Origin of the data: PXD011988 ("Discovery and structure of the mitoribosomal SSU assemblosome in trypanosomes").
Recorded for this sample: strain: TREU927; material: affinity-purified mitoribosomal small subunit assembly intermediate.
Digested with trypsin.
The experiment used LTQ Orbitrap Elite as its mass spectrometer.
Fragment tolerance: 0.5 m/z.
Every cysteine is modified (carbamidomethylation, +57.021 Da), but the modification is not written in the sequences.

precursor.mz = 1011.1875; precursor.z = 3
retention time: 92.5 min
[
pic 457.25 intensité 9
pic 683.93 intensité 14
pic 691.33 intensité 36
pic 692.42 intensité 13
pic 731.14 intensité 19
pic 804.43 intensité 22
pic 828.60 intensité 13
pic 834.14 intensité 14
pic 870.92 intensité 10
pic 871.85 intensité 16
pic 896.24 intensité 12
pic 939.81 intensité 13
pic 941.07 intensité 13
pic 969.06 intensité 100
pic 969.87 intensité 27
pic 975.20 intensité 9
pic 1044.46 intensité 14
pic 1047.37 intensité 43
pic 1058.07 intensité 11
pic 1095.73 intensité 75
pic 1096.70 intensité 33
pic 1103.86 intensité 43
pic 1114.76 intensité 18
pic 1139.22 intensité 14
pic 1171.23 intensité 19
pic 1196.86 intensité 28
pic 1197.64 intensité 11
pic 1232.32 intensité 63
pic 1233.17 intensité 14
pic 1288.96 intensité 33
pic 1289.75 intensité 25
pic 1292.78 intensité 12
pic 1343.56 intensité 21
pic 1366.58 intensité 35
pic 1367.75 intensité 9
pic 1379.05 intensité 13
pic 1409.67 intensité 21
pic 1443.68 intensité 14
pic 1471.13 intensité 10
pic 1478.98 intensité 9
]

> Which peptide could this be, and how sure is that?
TLLQLADALRPVSVGMCCELLCALAEK - almost certain

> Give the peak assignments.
{"683.93": "y_11++", "691.33": "y_6", "692.42": "y_6 isotope", "804.43": "y_7", "870.92": "y_15++", "939.81": "y_25+++ or b_9", "969.06": "y_17++", "1047.37": "y_18++", "1058.07": "b_19++", "1095.73": "b_10", "1096.70": "b_10 isotope", "1103.86": "y_19++", "1114.76": "b_20++", "1139.22": "y_20++", "1171.23": "b_21++", "1196.86": "y_21++", "1232.32": "y_22++", "1288.96": "y_23++", "1343.56": "b_24++ or y_24-H2O++", "1366.58": "y_11", "1367.75": "y_11 isotope", "1409.67": "y_25++", "1443.68": "b_26++"}

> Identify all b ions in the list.
b10, b19, b20, b21 and b26.